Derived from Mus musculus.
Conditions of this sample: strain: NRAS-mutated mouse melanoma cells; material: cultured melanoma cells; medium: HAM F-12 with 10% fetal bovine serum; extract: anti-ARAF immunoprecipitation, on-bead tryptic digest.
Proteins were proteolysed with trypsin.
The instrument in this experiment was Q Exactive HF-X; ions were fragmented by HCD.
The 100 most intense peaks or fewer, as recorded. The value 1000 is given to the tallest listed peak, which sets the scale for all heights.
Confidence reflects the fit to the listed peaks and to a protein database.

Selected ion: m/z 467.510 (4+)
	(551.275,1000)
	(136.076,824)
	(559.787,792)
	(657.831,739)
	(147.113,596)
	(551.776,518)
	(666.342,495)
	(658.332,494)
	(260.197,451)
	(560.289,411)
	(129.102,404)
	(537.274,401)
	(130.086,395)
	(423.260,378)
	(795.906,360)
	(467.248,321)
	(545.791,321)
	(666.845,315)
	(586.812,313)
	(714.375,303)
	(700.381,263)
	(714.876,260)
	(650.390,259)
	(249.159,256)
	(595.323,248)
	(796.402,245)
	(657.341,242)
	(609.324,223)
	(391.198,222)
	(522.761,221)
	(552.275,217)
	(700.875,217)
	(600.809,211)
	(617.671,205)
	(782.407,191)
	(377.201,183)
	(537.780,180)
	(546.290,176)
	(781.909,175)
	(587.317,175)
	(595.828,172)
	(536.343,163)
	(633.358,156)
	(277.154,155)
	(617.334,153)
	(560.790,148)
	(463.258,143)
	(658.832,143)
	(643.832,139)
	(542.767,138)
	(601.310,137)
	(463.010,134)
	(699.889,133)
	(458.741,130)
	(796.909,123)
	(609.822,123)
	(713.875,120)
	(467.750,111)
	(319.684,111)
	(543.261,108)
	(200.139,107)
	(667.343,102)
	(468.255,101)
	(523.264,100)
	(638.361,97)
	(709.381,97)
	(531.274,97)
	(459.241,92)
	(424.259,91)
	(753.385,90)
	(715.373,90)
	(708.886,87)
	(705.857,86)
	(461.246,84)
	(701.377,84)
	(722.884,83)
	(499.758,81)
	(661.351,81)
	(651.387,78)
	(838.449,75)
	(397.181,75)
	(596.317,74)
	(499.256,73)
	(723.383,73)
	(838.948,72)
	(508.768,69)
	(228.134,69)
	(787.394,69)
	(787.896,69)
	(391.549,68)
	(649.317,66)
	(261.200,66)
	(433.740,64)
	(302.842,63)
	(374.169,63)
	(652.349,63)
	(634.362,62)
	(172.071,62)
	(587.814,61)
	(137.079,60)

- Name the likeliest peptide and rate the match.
  QERISRYQGVNLYIK, probability 99%

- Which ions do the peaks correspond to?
  551.275 = b9-NH3++, 136.076 = Y immonium, 559.787 = b9++, 657.831 = b11-NH3++, 147.113 = y1, 551.776 = b9-NH3++ M+1, 666.342 = b11++, 658.332 = b11-NH3++ M+1, 260.197 = y2, 560.289 = b9++ M+1, 129.102 = y1-H2O, 130.086 = y1-NH3, 423.260 = y3, 795.906 = b13-NH3++, 666.845 = b11++ M+1, 714.375 = b12-NH3++, 714.876 = b12-NH3++ M+1, 650.390 = y5, 249.159 = int LY-CO, 796.402 = b13-NH3++ M+1, 657.341 = b11-H2O++, 609.324 = b10++, 391.198 = int NLY, 522.761 = b8-NH3++, 552.275 = b9-NH3++ M+2, 600.809 = b10-NH3++, 377.201 = b6-NH3++, 536.343 = y4, 633.358 = y5-NH3, 277.154 = int LY, 560.790 = b9++ M+2, 463.258 = prec-NH3++++, 658.832 = b11-NH3++ M+2, 601.310 = b10-NH3++ M+1, 463.010 = prec-H2O++++, 796.909 = b13-NH3++ M+2, 609.822 = b10++ M+1, 713.875 = b12-H2O++, 200.139 = int NL-CO, 667.343 = b11++ M+2, 523.264 = b8-NH3++ M+1, 531.274 = b8++, 424.259 = y3 M+1, 715.373 = b12-NH3++ M+2, 722.884 = b12++, 651.387 = y5 M+1, 397.181 = b3-NH3, 596.317 = b5-H2O, 723.383 = b12++ M+1, 228.134 = int NL, 261.200 = y2 M+1, 634.362 = y5-NH3 M+1, 137.079 = Y immonium M+1

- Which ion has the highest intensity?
  The signal at m/z 551.275 is annotated b9-NH3++: the first 9 residues (QERISRYQG), charge 2+ after loss of ammonia.

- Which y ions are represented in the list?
  y1, y2, y3, y4 and y5.